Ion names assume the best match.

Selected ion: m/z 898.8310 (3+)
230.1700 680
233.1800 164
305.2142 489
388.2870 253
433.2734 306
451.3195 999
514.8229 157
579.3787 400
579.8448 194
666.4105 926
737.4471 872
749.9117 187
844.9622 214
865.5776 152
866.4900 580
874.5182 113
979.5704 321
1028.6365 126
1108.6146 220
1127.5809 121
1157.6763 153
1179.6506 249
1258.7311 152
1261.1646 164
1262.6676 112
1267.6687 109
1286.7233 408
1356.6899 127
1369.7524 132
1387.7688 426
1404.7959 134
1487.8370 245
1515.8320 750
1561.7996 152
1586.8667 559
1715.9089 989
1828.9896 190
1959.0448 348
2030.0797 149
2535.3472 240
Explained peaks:
ion	m/z
y1 +K[TMTpro]	451.3195
y2 +Q	579.3787
y3 +S	666.4105
y4 +A	737.4471
y5 +E	866.4900
y6 +L	979.5704
y7 +E	1108.6146
y8 +A	1179.6506
b1 +[TMTpro]-Q	433.2734
b2 +K[TMTpro]	865.5776
b3 +Y	1028.6365
b3²⁺	514.8229
b4 +E	1157.6763
b5 +E	1286.7233
b6 +T	1387.7688
b7 +Q	1515.8320
b8 +A	1586.8667
b9 +E	1715.9089
b10 +L	1828.9896
b6-H2O	1369.7524
b7-NH3²⁺	749.9117
a5	1258.7311
a7	1487.8370
whole tag	305.2142
Likeliest peptide: [TMTpro]-QK[TMTpro]YEETQAELEASQK[TMTpro]
Confidence in the match: 0.99
Other candidates: n/a
Elemental formula: C99[13C]21H195N23[15N]6O39
Calculated monoisotopic mass: 2693.4694 Da
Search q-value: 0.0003
Source protein: Myosin-4 (Myh4, Q5SX39)
Protein's organism: Mus musculus

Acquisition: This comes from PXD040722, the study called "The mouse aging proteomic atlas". The material is from Mus musculus. Experimental condition: strain: C57BL/6J; genotype: wild type; mixed in run: ages 6, 15, 24 and 30 months. Enzyme: trypsin. Instrument of acquisition: Orbitrap Fusion Lumos.